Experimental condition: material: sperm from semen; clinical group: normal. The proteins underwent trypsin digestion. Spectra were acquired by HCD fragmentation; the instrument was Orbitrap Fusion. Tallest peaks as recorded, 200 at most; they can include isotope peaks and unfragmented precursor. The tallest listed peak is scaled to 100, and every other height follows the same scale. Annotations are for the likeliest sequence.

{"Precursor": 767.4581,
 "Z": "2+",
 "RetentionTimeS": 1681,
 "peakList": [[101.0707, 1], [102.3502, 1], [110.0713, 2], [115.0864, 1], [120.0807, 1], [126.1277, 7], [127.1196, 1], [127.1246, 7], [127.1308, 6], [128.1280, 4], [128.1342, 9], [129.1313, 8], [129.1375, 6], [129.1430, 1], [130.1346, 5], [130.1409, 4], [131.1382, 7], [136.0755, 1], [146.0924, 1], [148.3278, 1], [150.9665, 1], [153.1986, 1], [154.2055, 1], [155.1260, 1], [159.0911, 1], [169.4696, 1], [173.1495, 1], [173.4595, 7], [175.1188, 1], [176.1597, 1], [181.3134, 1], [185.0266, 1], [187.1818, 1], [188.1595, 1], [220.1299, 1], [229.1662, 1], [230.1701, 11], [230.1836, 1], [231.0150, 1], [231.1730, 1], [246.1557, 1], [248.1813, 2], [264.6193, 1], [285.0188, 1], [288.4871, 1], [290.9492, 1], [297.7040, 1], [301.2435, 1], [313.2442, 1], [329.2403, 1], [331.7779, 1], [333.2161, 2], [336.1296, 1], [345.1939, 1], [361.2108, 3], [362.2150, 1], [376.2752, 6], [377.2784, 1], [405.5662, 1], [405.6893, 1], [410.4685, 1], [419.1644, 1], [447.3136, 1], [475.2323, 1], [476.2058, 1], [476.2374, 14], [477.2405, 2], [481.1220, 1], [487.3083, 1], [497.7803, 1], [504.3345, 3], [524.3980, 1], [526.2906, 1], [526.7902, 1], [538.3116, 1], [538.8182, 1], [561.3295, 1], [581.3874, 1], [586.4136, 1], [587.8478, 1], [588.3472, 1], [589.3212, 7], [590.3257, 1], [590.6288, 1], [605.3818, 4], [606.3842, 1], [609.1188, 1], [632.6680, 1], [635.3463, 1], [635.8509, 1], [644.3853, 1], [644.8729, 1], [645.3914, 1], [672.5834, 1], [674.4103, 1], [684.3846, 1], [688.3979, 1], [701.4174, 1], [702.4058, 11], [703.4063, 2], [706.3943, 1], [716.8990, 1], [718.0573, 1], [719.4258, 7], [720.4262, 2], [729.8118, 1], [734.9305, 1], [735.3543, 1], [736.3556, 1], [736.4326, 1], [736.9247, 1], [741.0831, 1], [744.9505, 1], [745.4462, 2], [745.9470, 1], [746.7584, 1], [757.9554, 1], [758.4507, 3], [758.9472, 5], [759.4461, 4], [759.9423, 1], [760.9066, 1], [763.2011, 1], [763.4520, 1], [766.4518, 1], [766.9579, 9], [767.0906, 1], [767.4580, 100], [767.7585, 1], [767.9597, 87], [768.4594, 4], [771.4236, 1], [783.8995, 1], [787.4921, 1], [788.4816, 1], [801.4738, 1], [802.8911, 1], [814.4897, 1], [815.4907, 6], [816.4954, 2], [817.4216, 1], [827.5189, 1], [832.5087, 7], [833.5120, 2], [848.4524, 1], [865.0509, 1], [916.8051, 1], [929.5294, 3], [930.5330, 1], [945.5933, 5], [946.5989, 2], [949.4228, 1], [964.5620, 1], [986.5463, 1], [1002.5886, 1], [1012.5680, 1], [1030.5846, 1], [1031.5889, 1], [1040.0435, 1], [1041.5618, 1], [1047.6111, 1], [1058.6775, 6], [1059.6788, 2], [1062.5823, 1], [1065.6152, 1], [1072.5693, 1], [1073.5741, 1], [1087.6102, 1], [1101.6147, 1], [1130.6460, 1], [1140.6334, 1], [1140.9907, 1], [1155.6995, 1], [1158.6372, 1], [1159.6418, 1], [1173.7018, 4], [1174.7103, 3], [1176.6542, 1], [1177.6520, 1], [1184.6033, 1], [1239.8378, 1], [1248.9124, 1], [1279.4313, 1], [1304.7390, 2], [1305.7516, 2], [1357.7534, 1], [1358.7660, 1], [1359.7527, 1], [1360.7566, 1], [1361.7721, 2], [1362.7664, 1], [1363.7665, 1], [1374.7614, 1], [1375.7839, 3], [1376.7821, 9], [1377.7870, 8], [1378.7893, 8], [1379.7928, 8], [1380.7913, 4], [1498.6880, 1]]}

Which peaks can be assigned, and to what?
Q immonium (101.0707), reporter ion (126.1277), reporter ion (127.1196), reporter ion (127.1246), reporter ion (127.1308), reporter ion (128.1280), reporter ion (128.1342), reporter ion (129.1313), reporter ion (129.1375), reporter ion (129.1430), reporter ion (130.1346), reporter ion (130.1409), reporter ion (131.1382), whole tag (230.1701), whole tag iso1 (231.1730), a1 (333.2161), b1 (361.2108), b1 iso1 (362.2150), y1 (376.2752), y1 iso1 (377.2784), b2 (476.2374), b2 iso1 (477.2405), y2-NH3 (487.3083), y2 (504.3345), a3 (561.3295), b3 (589.3212), b3 iso1 (590.3257), y3 (605.3818), y3 iso1 (606.3842), a4 (674.4103), y4-H2O (701.4174), b4 (702.4058), b4 iso1 (703.4063), y4 (719.4258), y4 iso1 (720.4262), prec-H2O++ (758.4507), prec-NH3++ (758.9472), prec-NH3++ iso1 (759.4461), prec-NH3++ iso2 (759.9423), prec++ (767.4580), prec++ iso1 (767.9597), prec++ iso2 (768.4594), a5 (787.4921), b5 (815.4907), b5 iso1 (816.4954), y5 (832.5087), y5 iso1 (833.5120), b6 (929.5294), b6 iso1 (930.5330), y6 (945.5933), y6 iso1 (946.5989), a7 (1002.5886), b7-H2O (1012.5680), b7 (1030.5846), b7 iso1 (1031.5889), y7 (1058.6775), y7 iso1 (1059.6788), a8 (1130.6460), b8-H2O (1140.6334), y8-H2O (1155.6995), b8 (1158.6372), b8 iso1 (1159.6418), y8 (1173.7018), y8 iso1 (1174.7103)

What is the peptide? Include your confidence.
- (+229.16)-MDILINTQK(+229.16), probability 0.99